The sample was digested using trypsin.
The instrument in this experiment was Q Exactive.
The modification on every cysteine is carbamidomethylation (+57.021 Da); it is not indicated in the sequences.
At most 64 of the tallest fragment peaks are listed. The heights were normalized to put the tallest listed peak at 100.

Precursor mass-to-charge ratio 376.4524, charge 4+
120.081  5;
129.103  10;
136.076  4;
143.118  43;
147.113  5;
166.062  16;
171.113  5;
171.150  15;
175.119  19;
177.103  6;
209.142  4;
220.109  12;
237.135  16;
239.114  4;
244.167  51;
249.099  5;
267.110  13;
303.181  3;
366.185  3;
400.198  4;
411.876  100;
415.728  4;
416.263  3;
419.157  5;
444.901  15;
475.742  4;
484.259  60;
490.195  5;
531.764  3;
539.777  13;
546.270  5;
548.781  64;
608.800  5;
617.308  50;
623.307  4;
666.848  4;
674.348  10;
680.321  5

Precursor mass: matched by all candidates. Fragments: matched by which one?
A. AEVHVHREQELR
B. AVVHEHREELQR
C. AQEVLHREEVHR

Candidate B: AVVHEHREELQR. Series b and y, matched ions: 4 for A, 13 for B and 1 for C.

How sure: 0.99
Explained peaks: 411.876 = y9+++ | 548.781 = y8++ | 484.259 = y7++ | 617.308 = y9++ | 143.118 = a2 | 175.119 = y1 | 237.135 = int. VH | 444.901 = y10+++ | 539.777 = y8-H2O++ | 267.110 = int. HE | 674.348 = y5 | 249.099 = int. HE-H2O | 171.113 = b2 | 608.800 = y9-NH3++ | 666.848 = y10++ | 209.142 = int. VH-CO | 239.114 = int. HE-CO | 415.728 = y6++ | 475.742 = y7-NH3++ | 366.185 = y8+++ | 416.263 = y3 | 303.181 = y2